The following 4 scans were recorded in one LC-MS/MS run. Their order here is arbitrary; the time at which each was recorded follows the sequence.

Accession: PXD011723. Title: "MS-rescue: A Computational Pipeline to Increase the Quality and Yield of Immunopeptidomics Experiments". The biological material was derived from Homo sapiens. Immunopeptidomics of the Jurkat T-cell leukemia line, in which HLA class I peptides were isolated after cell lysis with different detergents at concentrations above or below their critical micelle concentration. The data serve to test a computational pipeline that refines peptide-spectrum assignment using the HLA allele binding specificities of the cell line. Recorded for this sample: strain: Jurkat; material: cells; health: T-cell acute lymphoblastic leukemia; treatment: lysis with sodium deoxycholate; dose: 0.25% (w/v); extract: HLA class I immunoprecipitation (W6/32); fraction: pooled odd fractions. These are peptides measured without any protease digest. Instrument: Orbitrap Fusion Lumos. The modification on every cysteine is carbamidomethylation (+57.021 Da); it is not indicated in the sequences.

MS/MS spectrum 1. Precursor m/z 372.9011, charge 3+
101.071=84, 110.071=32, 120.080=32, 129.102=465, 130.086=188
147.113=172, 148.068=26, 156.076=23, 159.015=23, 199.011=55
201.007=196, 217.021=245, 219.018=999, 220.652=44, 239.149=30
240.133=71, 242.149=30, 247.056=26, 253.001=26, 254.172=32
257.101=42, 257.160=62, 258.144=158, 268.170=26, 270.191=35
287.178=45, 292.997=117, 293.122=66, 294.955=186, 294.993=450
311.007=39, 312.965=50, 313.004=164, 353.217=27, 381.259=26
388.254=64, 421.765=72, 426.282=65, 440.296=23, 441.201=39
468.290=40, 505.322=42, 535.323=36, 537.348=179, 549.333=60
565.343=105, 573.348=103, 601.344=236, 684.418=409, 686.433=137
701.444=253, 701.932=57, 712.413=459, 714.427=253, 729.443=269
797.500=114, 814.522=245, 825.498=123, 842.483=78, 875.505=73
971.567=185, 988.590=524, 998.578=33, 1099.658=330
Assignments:
ion	m/z
y(1) +K	147.113
y(3) +LQ	388.254
y(4) +F	535.323
y(7) +RSP	875.505
y(8) +L	988.590
b(6)	729.443
b(7)++ +L	421.765
y(1)-H2O	129.102
y(1)-NH3	130.086
y(2)-H2O	257.160
y(2)-NH3	258.144
y(8)-NH3	971.567
b(3)-NH3	381.259
b(4)-NH3	468.290
b(5)-NH3	565.343
b(6)-NH3	712.413
b(7)-NH3	825.498
a(6)	701.444
imm(Q)	101.071
imm(F)	120.080
Best hit: KLRSPFLQK
Conf.: confident
RT: 33.3 min

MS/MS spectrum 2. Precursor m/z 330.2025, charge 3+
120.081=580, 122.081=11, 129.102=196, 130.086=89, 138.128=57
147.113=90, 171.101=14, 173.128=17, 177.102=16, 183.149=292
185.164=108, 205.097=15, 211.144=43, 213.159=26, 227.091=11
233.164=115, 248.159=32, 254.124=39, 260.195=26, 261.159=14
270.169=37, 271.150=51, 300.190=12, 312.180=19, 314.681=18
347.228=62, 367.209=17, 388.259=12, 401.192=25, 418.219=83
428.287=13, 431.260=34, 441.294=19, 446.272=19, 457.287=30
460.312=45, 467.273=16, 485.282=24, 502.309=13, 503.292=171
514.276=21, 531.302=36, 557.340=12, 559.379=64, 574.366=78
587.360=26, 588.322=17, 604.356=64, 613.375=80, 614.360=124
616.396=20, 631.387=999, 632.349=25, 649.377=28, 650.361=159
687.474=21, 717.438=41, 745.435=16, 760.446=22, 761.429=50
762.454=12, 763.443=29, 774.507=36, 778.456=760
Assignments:
ion	m/z
y(1) +K	147.113
y(2) +T	248.159
y(5) +GRL	574.366
y(6) +G	631.387
y(7) +F	778.456
y(8)++ +L	446.272
b(2) +PL	211.144
b(6)++	314.681
y(1)-H2O	129.102
y(1)-NH3	130.086
y(5)-NH3	557.340
y(6)-H2O	613.375
y(6)-NH3	614.360
y(7)-H2O	760.446
y(7)-NH3	761.429
a(2)	183.149
int(FG-CO)	177.102
int(FG)	205.097
int(LF-CO)	233.164
int(LF)	261.159
int(GGR)	271.150
int(FGGR)	418.219
imm(F)	120.081
Best hit: PLFGGRLTK
Conf.: confident
RT: 41.0 min

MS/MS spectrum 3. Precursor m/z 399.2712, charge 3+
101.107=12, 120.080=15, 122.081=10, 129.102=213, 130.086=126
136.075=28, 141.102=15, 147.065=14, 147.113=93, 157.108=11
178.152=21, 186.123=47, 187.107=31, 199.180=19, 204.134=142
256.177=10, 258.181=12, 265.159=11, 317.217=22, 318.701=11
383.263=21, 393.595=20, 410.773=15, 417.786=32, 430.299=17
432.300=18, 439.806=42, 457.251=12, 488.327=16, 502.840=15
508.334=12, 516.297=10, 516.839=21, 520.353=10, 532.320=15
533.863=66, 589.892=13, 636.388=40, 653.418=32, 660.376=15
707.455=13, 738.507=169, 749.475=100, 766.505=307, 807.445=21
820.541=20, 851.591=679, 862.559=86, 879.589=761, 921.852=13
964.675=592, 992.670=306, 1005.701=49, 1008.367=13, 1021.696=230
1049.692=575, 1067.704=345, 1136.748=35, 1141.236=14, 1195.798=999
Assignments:
ion	m/z
y(1) +K	147.113
y(2) +G	204.134
y(3) +L	317.217
y(4) +L	430.299
y(10)++	520.353
b(2) +RV	256.177
b(6)	653.418
b(7) +L	766.505
b(8) +L	879.589
b(9) +L	992.670
b(10) +G	1049.692
y(1)-H2O	129.102
y(1)-NH3	130.086
y(2)-H2O	186.123
y(2)-NH3	187.107
b(2)-NH3++	120.080
b(4)-NH3	508.334
b(6)-NH3	636.388
b(6)-NH3++	318.701
b(7)-NH3	749.475
b(8)-NH3	862.559
b(9)-NH3++	488.327
b(10)-NH3++	516.839
a(7)	738.507
a(8)	851.591
a(9)	964.675
a(10)	1021.696
precursor-NH3+++	393.595
precursor	1195.798
imm(K)	101.107
Best hit: RVLRAGLLLGK
Conf.: confident
RT: 42.1 min

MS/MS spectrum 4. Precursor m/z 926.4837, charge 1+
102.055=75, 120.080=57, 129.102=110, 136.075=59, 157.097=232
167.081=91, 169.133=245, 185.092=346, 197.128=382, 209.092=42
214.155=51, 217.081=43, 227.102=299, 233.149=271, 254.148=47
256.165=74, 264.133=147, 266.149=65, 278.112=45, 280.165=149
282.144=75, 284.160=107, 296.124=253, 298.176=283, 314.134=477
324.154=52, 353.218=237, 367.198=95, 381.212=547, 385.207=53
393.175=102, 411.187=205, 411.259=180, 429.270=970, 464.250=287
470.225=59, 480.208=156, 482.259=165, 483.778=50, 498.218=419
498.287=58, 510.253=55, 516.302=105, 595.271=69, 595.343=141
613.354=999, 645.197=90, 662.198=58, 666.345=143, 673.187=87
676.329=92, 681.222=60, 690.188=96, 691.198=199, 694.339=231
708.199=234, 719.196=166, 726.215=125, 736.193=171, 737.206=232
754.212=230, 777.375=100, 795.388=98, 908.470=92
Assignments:
ion	m/z
y(2) +TL	233.149
y(4) +PV	429.270
y(5) +S	516.302
y(6) +P	613.354
b(2) +SP	185.092
b(3) +E	314.134
b(4) +P	411.187
b(5) +S	498.218
b(6) +P	595.271
b(7) +V	694.339
b(8) +T	795.388
y(4)-H2O	411.259
y(5)-H2O	498.287
y(6)-H2O	595.343
b(4)-H2O	393.175
b(5)-H2O	480.208
b(7)-H2O	676.329
b(8)-H2O	777.375
a(2)	157.097
a(5)	470.225
a(7)	666.345
precursor-H2O	908.470
int(PV-CO)	169.133
int(PV)	197.128
int(PE-H2O)	209.092
int(PE)	227.102
int(PSP-H2O)	264.133
int(SPV-H2O)	266.149
int(PVT-H2O)	280.165
int(PSP)	282.144
int(SPV)	284.160
int(PVT)	298.176
int(PEP)	324.154
int(PSPV)	381.212
int(SPVT)	385.207
int(PSPVT)	482.259
imm(E)	102.055
Best hit: SPEPSPVTL
Conf.: confident
RT: 64.2 min